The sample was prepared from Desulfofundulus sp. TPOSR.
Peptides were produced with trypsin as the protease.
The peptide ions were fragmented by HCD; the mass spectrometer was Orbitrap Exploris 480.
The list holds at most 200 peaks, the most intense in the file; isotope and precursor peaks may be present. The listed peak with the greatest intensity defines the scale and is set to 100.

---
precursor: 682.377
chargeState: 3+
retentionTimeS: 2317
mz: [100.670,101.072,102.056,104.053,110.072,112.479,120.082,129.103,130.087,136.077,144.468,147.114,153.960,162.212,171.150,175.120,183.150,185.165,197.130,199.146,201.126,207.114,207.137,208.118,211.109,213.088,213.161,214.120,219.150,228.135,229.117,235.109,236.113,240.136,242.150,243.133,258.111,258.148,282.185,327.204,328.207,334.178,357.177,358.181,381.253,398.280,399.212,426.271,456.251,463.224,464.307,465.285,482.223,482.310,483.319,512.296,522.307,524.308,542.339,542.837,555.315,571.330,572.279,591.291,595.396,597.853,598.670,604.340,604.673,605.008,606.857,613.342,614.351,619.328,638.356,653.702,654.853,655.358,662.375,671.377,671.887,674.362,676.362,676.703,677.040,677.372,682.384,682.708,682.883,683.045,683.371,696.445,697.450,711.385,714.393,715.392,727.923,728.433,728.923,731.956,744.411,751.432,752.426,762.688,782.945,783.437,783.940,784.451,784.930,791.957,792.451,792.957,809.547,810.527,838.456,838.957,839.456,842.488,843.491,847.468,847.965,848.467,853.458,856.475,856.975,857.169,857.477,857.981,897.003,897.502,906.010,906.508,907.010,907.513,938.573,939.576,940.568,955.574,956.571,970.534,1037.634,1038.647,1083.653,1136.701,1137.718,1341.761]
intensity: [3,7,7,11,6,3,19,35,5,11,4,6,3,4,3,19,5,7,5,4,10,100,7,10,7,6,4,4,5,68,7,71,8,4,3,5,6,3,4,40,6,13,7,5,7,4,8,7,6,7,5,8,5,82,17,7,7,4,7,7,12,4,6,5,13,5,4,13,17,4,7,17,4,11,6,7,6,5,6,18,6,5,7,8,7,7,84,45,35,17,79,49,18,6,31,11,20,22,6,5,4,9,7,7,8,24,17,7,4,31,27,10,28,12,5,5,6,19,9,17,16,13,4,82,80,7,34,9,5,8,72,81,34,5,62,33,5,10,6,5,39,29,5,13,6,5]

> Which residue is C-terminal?
Arginine (R)

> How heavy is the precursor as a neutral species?
The neutral mass is 2044.109 Da, from (m/z − 1.00728) × 3.

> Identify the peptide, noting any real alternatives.
SFVEQLEEKLKTTISHR
Match confidence: 99%

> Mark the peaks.
101.072: Imm-Q | 102.056: Imm-E | 110.072: Imm-H | 120.082: Imm-F | 175.120: y1 | 201.126: internal-IS | 207.114: a2 | 208.118: a2 iso1 | 211.109: internal-VE-H2O | 229.117: internal-VE | 235.109: b2 | 236.113: b2 iso1 | 240.136: internal-EK-H2O | 242.150: internal-QL | 243.133: internal-LE | 258.111: internal-EQ | 258.148: internal-EK | 334.178: b3 | 357.177: internal-VEQ | 399.212: y3 | 463.224: b4 | 512.296: y4 | 542.339: y9++ | 542.837: y9++ iso1 | 597.853: y10-H2O++ | 604.340: y15+++ | 604.673: y15+++ iso1 | 605.008: y15+++ iso2 | 606.857: y10++ | 613.342: y5 | 614.351: y5 iso1 | 662.375: y11-H2O++ | 671.377: y11++ | 714.393: y6 | 715.392: y6 iso1 | 727.923: y12++ | 782.945: y13-H2O++ | 783.437: y13-NH3++ | 783.940: y13-NH3++ iso1 | 791.957: y13++ | 842.488: y7 | 843.491: y7 iso1 | 847.468: y14-H2O++ | 847.965: y14-H2O++ iso1 | 848.467: y14-H2O++ iso2 | 856.475: y14++ | 856.975: y14++ iso1 | 857.477: y14++ iso2 | 857.981: y14++ iso3 | 897.003: y15-H2O++ | 897.502: y15-NH3++ | 906.010: y15++ | 906.508: y15++ iso1 | 907.010: y15++ iso2 | 907.513: y15++ iso3 | 955.574: y8 | 956.571: y8 iso1 | 970.534: y16-H2O++ | 1341.761: y11
Looks chimeric with: LNVVEITIPPLR (2+), giving 228.135: b2 | 327.204: b3 | 426.271: b4 | 482.310: y4 | 555.315: b5 | 595.396: y5 | 696.445: y6 | 938.573: y8 | 1037.634: y9